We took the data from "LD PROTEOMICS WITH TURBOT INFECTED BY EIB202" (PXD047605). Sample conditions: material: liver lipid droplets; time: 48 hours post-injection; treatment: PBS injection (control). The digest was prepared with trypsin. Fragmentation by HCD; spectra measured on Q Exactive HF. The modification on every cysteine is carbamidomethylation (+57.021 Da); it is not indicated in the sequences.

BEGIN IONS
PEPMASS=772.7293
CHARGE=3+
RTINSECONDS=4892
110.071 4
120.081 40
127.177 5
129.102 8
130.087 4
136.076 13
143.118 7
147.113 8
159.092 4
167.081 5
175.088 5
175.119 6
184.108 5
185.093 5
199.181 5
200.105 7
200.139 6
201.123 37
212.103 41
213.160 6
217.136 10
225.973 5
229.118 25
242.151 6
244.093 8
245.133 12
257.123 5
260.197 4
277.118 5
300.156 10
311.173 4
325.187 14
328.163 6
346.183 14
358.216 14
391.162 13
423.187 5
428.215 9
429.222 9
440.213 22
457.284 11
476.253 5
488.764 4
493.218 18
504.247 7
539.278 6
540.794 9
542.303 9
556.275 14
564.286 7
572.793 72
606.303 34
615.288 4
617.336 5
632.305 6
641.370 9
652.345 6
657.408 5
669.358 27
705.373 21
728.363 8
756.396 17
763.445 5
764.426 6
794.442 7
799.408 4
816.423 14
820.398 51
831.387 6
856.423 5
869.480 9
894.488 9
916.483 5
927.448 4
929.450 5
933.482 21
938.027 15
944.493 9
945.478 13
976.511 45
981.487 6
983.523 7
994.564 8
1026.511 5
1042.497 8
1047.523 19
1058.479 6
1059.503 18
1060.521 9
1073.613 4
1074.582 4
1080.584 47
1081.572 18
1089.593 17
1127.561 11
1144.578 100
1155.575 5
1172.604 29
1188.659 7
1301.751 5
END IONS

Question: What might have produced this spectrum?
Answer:
* DIAQQLFENIPNIDVIM(ox)GGGR (confidence 99%)

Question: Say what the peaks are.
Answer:
120.081  immonium F
175.119  y1
184.108  int. PN-CO
200.105  int. AQ
201.123  a2
212.103  int. PN
213.160  int. VI
229.118  b2
242.151  int. QL
244.093  int. EN
257.123  int. QQ
277.118  int. FE
300.156  b3
325.187  int. NIP
328.163  int. AQQ
346.183  y4
391.162  int. FEN
428.215  b4
429.222  y5-CH4SO
440.213  int. PNID
493.218  y5
504.247  int. LFEN
540.794  y11-CH4SO^2+
542.303  y6-CH4SO
556.275  b5
564.286  y11-NH3^2+
572.793  y11^2+
606.303  y6
641.370  y7-CH4SO
669.358  b6
705.373  y7
756.396  y8-CH4SO
799.408  b7-NH3
816.423  b7
820.398  y8
869.480  y9-CH4SO
927.448  b8-H2O
933.482  y9
945.478  b8
983.523  y10-CH4SO
1047.523  y10
1059.503  b9
1080.584  y11-CH4SO
1127.561  y11-NH3
1144.578  y11
1155.575  b10-NH3
1172.604  b10